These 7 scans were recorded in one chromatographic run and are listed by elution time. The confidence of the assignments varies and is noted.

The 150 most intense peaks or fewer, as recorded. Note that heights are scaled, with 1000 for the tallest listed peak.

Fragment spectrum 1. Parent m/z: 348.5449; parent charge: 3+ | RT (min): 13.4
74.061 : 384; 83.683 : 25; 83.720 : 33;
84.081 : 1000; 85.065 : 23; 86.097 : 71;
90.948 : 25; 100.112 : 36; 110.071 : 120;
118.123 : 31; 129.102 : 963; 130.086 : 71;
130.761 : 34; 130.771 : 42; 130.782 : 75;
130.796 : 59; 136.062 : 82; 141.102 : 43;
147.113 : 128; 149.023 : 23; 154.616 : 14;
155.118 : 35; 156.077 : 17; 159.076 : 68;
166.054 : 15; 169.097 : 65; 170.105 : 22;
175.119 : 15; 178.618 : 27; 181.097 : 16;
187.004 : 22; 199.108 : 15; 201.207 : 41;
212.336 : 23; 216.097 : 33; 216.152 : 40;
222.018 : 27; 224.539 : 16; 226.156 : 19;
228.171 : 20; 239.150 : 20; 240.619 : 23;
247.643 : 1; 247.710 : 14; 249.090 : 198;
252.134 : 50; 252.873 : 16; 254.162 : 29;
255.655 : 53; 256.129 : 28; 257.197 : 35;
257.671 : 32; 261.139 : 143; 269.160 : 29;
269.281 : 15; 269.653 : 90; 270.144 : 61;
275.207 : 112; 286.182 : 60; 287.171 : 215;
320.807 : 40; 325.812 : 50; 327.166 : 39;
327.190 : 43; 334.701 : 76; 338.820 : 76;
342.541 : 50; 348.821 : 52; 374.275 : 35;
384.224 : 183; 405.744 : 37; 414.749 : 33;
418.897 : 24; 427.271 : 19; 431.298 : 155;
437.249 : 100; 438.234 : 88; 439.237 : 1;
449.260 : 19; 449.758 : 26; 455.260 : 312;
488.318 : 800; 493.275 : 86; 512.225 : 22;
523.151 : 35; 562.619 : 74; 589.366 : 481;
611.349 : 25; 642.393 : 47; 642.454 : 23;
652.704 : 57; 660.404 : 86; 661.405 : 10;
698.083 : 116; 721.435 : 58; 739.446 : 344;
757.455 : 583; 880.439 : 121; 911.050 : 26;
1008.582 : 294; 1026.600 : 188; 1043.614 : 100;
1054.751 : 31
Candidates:
  KSAPATGGVKK - 99%
Modifications: none | Chemical formula: C45H82N14O14 | Calculated monoisotopic mass: 1042.6135 Da | Share of listed intensity explained: 69% | Neutral mass: 1042.613 Da | Stretches of unproven order: K1-S2
What each peak is: 147.113: y1; 74.061: y1++; 275.207: y2; 374.275: y3; 431.298: y4; 216.152: y4++; 488.318: y5; 589.366: y6; 660.404: y7; 757.455: y8; 414.749: y9++; 287.171: b3; 384.224: b4; 455.260: b5; 449.260: b10++; 129.102: y1-H2O; 130.086: y1-NH3; 257.197: y2-H2O; 286.182: y6-H2O++; 642.393: y7-H2O; 739.446: y8-H2O; 405.744: y9-H2O++; 199.108: b2-NH3; 269.160: b3-H2O; 270.144: b3-NH3; 437.249: b5-H2O; 438.234: b5-NH3; 269.653: b6-H2O++; 327.166: b8-NH3++; 342.541: precursor-H2O+++; 1043.614: precursor; 141.102: internal-AP-CO; 159.076: internal-SA; 169.097: internal-AP; 216.097: internal-TGG; 228.171: internal-VK; 256.129: internal-SAP; 84.081: imm. K-NH3; 439.237: b5-NH3 isotope; 661.405: y7 isotope

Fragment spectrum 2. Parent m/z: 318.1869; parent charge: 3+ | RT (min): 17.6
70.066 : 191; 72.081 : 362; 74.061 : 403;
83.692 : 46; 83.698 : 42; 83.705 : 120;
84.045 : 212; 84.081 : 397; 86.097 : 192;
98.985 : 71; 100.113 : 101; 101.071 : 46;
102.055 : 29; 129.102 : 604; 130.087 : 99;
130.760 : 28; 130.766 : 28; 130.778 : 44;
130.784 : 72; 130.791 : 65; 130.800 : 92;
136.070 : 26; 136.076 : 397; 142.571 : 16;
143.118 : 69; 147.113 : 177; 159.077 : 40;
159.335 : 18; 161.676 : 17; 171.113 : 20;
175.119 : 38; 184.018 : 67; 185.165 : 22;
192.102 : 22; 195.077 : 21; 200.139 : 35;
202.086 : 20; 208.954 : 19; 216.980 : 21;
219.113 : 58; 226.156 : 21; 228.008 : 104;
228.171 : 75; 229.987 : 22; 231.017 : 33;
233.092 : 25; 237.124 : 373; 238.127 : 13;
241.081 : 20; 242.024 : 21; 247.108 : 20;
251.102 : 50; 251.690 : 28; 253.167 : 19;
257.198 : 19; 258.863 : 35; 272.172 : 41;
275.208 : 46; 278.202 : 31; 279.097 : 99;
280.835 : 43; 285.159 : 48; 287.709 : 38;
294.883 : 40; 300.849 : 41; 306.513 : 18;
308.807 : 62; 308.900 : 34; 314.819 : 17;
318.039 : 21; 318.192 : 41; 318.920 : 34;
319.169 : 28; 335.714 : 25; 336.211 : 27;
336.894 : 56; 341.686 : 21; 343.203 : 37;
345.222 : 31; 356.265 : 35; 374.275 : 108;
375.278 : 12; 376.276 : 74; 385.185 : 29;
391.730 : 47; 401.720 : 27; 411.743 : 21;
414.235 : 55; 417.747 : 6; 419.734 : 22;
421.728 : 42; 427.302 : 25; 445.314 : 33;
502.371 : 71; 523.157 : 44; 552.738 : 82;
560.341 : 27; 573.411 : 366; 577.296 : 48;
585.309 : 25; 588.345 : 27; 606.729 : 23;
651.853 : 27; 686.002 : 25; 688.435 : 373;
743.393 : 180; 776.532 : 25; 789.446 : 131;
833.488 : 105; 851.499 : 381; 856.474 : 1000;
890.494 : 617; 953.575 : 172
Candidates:
  TYDAKVKK - 99%
Modifications: none | Chemical formula: C43H73N11O13 | Calculated monoisotopic mass: 951.5389 Da | Share of listed intensity explained: 44% | Protein: Tubulin polymerization-promoting protein family member 3 (TPPP3, Q9BW30) | Neutral mass: 951.539 Da | Stretches of unproven order: none
What each peak is: 147.113: y1; 74.061: y1++; 275.208: y2; 374.275: y3; 502.371: y4; 251.690: y4++; 573.411: y5; 688.435: y6; 851.499: y7; 129.102: y1-H2O; 130.087: y1-NH3; 257.198: y2-H2O; 356.265: y3-H2O; 335.714: y6-H2O++; 336.211: y6-NH3++; 833.488: y7-H2O; 247.108: b2-H2O; 237.124: a2; 414.235: internal-DAKV; 427.302: internal-AKVK; 72.081: imm. V; 84.081: imm. K-NH3; 136.076: imm. Y; 238.127: a2 isotope; 375.278: y3 isotope

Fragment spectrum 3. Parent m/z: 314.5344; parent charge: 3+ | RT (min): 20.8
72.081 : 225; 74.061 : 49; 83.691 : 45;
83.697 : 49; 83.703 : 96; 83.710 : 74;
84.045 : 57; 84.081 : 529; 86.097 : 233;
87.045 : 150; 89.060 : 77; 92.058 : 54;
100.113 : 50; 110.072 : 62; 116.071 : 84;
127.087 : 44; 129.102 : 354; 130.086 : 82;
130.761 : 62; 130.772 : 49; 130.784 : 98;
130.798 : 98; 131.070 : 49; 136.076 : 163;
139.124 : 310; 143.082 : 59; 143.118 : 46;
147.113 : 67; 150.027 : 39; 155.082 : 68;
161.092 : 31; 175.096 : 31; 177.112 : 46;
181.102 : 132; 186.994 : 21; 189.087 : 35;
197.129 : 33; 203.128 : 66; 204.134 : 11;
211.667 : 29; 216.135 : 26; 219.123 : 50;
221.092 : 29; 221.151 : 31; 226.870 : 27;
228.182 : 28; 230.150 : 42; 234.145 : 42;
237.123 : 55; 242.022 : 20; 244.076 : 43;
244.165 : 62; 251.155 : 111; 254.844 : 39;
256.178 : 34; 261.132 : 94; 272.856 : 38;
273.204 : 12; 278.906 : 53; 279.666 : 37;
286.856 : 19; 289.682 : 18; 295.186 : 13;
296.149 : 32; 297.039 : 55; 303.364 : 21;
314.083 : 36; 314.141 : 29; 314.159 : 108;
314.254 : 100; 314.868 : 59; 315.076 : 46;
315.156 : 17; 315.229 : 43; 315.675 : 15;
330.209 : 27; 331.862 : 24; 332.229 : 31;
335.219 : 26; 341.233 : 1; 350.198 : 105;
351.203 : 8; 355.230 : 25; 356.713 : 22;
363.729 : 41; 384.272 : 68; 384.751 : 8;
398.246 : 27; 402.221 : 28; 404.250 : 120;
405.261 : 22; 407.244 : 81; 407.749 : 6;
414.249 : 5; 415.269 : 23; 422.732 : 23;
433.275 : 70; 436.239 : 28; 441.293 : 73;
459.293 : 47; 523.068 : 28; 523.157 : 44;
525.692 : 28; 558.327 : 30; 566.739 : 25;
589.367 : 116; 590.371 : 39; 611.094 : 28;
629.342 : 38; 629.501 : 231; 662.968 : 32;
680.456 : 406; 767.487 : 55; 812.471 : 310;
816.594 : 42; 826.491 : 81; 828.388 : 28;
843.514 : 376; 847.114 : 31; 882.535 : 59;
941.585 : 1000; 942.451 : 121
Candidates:
  RVKGPGISK - 99%
Modifications: none | Chemical formula: C41H76N14O11 | Calculated monoisotopic mass: 940.5818 Da | Share of listed intensity explained: 34% | Protein: Ectonucleoside triphosphate diphosphohydrolase 1 (ENTPD1, P49961) | Neutral mass: 940.581 Da | Stretches of unproven order: R1-V2, G6-I7
What each peak is: 147.113: y1; 74.061: y1++; 234.145: y2; 404.250: y4; 251.155: y5++; 558.327: y6; 279.666: y6++; 256.178: b2; 384.272: b3; 441.293: b4; 221.151: b4++; 398.246: b8++; 129.102: y1-H2O; 130.086: y1-NH3; 216.135: y2-H2O; 228.182: a2; 941.585: precursor; 72.081: imm. V; 84.081: imm. K-NH3; 86.097: imm. L/I

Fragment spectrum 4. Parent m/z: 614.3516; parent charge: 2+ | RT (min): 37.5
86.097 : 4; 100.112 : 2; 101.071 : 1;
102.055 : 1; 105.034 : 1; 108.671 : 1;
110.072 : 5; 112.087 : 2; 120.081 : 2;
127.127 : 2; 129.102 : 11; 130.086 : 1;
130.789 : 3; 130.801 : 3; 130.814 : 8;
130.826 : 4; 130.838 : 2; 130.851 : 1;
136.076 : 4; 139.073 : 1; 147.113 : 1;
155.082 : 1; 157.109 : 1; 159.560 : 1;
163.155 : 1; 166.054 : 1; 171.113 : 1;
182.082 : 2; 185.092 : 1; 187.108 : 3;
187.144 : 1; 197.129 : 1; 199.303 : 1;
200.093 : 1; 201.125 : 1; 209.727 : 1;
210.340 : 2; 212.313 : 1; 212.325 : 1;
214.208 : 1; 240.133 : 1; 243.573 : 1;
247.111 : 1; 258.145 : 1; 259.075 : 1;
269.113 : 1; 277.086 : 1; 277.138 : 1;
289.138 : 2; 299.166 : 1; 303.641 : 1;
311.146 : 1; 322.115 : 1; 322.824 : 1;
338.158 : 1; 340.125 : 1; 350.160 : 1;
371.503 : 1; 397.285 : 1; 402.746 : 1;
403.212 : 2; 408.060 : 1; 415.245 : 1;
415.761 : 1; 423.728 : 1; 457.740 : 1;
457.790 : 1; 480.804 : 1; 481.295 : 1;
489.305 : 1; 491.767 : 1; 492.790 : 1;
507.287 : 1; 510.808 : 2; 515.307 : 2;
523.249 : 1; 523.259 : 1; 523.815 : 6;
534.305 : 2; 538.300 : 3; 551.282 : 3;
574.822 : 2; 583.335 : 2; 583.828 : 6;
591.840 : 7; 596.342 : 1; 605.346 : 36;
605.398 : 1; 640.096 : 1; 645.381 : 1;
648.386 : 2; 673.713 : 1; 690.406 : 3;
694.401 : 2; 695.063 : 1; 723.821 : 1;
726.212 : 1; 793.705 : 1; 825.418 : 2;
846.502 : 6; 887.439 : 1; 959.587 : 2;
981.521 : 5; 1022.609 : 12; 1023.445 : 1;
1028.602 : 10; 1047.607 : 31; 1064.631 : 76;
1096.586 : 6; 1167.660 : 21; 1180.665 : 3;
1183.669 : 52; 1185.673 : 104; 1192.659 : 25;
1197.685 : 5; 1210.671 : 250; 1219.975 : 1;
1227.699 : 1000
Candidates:
  LTYRRRLSY - 60%
Neutral mass: 1226.689 Da
What each peak is: 182.082: y1; 269.113: y2; 538.300: y4; 694.401: y5; 507.287: y7++; 534.305: b4; 690.406: b5; 846.502: b6; 959.587: b7; 523.815: b8++; 1096.586: y8-H2O; 197.129: b2-H2O; 415.245: b6-NH3++; 1028.602: b8-H2O; 515.307: b8-NH3++; 187.144: a2; 605.346: precursor-H2O++; 1227.699: precursor; 86.097: imm. L/I; 112.087: imm. R-NH3; 136.076: imm. Y

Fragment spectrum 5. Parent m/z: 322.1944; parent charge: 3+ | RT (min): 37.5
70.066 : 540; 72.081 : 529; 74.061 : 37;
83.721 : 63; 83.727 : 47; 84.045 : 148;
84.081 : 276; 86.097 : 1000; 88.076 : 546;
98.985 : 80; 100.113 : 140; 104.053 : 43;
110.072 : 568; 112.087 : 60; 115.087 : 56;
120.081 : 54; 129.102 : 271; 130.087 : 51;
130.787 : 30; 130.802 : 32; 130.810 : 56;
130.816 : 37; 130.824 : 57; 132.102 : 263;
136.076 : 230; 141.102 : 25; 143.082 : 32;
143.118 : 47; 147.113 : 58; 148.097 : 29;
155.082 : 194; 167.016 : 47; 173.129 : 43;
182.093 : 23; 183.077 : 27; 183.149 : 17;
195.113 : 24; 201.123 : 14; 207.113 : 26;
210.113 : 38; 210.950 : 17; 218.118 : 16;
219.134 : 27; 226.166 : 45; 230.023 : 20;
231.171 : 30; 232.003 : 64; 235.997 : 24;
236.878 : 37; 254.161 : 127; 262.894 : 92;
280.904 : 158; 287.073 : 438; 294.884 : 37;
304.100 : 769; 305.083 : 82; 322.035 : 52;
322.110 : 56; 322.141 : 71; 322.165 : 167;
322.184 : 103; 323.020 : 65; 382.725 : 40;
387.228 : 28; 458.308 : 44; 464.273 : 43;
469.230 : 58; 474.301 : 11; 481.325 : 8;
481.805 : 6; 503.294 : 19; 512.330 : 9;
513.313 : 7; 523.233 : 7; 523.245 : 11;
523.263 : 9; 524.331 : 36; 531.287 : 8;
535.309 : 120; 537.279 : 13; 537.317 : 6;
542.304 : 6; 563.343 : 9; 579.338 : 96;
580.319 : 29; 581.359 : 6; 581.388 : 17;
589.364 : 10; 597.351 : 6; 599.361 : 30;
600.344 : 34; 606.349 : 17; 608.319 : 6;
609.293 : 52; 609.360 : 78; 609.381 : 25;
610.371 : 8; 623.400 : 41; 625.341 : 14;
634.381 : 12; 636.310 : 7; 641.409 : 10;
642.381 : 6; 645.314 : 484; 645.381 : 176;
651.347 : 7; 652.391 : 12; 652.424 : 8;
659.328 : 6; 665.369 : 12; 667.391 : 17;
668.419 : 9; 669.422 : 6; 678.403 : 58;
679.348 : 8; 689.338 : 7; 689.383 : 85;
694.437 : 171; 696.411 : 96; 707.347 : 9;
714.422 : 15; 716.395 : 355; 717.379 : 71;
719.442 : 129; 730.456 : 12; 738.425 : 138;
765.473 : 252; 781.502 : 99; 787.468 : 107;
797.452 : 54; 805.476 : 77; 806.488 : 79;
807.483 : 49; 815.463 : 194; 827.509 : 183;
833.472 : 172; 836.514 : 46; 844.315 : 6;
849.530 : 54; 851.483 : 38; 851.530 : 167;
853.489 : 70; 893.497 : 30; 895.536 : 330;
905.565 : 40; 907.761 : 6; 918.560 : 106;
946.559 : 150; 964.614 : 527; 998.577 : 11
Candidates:
  QAAAVRHVL - 99%
Modifications: none | Chemical formula: C42H73N15O11 | Calculated monoisotopic mass: 963.5614 Da | Share of listed intensity explained: 30% | Protein: Protein HGH1 homolog (HGH1, Q9BTY7) | Neutral mass: 963.561 Da | Stretches of unproven order: none
What each peak is: 132.102: y1; 231.171: y2; 524.331: y4; 623.400: y5; 694.437: y6; 765.473: y7; 836.514: y8; 597.351: b6; 833.472: b8; 182.093: b2-H2O; 183.077: b2-NH3; 579.338: b6-H2O; 580.319: b6-NH3; 716.395: b7-H2O; 717.379: b7-NH3; 815.463: b8-H2O; 805.476: a8; 464.273: internal-AVRH; 72.081: imm. V; 84.045: imm. Q-NH3; 86.097: imm. L/I; 110.072: imm. H; 112.087: imm. R-NH3

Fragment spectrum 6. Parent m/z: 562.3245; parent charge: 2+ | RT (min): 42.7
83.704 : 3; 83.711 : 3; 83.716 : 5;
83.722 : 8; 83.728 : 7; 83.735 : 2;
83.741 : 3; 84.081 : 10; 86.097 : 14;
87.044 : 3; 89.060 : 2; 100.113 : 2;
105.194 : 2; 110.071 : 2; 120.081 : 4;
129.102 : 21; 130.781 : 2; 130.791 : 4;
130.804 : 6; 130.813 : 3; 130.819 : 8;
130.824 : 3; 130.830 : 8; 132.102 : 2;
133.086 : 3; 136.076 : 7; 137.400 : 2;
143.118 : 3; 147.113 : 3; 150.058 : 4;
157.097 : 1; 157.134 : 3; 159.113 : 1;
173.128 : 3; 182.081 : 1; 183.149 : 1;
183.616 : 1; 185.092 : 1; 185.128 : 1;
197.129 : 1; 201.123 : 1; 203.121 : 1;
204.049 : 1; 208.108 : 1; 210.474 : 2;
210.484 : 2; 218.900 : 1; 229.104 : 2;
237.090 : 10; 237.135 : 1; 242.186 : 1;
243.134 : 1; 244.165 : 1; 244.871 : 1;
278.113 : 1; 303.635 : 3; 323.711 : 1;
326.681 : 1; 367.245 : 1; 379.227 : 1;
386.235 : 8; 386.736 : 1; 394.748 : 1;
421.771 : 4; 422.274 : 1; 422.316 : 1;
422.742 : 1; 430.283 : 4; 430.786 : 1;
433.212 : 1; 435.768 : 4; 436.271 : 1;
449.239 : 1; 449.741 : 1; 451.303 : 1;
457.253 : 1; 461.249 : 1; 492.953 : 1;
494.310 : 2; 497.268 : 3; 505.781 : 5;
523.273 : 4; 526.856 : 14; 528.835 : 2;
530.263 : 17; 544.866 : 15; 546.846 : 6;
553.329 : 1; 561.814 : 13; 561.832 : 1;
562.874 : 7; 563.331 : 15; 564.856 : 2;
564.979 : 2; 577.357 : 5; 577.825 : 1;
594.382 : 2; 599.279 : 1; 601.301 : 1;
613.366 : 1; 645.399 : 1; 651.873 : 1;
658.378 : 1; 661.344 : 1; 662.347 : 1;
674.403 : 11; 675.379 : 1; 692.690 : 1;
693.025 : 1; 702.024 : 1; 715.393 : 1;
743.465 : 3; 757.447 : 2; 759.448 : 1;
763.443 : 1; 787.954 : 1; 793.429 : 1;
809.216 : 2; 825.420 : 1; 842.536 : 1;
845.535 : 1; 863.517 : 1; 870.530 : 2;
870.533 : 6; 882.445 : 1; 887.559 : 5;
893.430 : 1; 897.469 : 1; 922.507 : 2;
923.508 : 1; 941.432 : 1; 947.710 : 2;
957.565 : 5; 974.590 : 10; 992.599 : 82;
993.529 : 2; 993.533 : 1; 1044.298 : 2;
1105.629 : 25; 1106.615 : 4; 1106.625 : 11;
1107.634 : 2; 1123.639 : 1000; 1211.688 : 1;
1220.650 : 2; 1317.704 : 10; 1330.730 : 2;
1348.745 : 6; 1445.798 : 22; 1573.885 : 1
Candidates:
  LPRRAPPVSM - 60%
Neutral mass: 1122.634 Da
What each peak is: 150.058: y1; 237.090: y2; 433.212: y4; 530.263: y5; 601.301: y6; 457.253: y8++; 505.781: y9++; 367.245: b3; 594.382: b5; 394.748: b7++; 887.559: b8; 974.590: b9; 993.529: y9-NH3; 497.268: y9-NH3++; 577.357: b5-NH3; 674.403: b6-NH3; 386.235: b7-NH3++; 870.530: b8-NH3; 435.768: b8-NH3++; 957.565: b9-NH3; 183.149: a2; 553.329: precursor-H2O++; 1123.639: precursor; 86.097: imm. L/I; 386.736: b7-NH3++ isotope; 436.271: b8-NH3++ isotope

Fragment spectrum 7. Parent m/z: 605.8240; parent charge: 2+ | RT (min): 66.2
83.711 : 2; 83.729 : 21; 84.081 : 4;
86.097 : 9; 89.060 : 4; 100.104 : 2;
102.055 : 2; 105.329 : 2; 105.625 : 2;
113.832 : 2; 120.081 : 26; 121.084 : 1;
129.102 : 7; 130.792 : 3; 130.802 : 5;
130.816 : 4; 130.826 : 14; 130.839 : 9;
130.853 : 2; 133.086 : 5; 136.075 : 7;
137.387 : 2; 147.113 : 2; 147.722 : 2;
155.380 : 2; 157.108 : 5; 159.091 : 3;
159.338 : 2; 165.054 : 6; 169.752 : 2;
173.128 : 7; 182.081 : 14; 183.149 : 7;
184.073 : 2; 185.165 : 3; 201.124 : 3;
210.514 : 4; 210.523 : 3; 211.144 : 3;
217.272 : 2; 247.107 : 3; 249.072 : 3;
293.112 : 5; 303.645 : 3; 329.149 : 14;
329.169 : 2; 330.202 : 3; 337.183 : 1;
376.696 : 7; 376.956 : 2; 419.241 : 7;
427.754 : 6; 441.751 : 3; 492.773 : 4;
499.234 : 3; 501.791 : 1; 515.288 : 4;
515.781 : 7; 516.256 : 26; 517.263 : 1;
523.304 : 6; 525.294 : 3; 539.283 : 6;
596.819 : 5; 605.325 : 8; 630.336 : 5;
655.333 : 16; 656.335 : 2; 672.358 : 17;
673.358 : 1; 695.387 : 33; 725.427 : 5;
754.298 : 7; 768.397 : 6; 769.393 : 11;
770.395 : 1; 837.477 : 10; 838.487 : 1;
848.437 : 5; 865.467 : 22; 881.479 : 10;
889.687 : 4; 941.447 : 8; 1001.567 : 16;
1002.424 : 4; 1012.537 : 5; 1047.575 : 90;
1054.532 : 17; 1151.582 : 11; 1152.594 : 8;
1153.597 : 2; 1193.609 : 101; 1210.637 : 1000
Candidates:
  RLMDRPIFY - 90%
Modifications: none | Chemical formula: C56H87N15O13S | Calculated monoisotopic mass: 1209.6328 Da | Share of listed intensity explained: 71% | Protein: N-acetylgalactosamine-6-sulfatase (GALNS, P34059) | Neutral mass: 1209.633 Da | Stretches of unproven order: M3-D4, P6-I7
What each peak is: 182.081: y1; 329.149: y2; 539.283: y4; 695.387: y5; 941.447: y7; 1054.532: y8; 516.256: b4; 672.358: b5; 441.751: b7++; 515.288: b8++; 499.234: b4-NH3; 655.333: b5-NH3; 376.696: b6-NH3++; 865.467: b7-NH3; 1012.537: b8-NH3; 596.819: precursor-H2O++; 1210.637: precursor; 86.097: imm. L/I; 120.081: imm. F; 136.075: imm. Y; 121.084: imm. F isotope; 517.263: b4 isotope; 656.335: b5-NH3 isotope; 673.358: b5 isotope

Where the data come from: Biological source: Homo sapiens. Experimental condition: material: lung tumor tissue; clinical group: non-small cell lung carcinoma; extract: MHC class I immunoprecipitation (W6/32), eluted peptides. These peptides were analyzed without prior protease digestion. Note that the instrument was orbitrap.